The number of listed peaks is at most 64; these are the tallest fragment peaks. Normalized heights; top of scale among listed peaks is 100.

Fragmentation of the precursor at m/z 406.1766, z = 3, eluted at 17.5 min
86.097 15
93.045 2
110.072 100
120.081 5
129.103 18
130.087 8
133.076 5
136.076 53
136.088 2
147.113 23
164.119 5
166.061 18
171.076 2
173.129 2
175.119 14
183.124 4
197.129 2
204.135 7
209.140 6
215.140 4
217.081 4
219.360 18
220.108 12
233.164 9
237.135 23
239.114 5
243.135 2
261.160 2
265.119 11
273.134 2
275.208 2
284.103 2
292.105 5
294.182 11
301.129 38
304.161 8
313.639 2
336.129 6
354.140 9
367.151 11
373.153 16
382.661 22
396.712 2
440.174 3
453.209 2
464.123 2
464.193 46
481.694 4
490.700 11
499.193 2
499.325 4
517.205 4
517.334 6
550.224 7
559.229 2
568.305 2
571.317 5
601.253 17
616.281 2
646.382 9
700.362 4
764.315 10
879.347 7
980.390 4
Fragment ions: 175.119 y1; 304.161 y2; 464.193 y3; 601.253 y4; 301.129 y4^2+; 764.315 y5; 382.661 y5^2+; 879.347 y6; 440.174 y6^2+; 980.390 y7; 490.700 y7^2+; 559.229 y8^2+; 373.153 y8^3+; 237.135 b2; 453.209 b4; 481.694 y7-18^2+; 550.224 y8-18^2+; 209.140 a2; 217.081 TD internal; 239.114 HT internal; 336.129 HTD-18 internal; 354.140 HTD internal; 517.205 HTDY internal; 110.072 imm H; 136.076 imm Y
Peptide call: VHTDYHC(+57.02)ER, near certain
PTMs: carbamidomethylation on C7 | Intensity explained: 63% | From protein: Protein Obscurin (Obsc, A8DYP0) | Protein positions: 3874-3882 | Species: Drosophila melanogaster | Neutral mass: 1215.508 Da | Order not fixed by the main ion series: none

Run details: The specimen is from Drosophila melanogaster. Sample conditions: material: flight muscle. The proteins had been digested by trypsin. MS2 spectra: HCD, acquired on Q Exactive HF.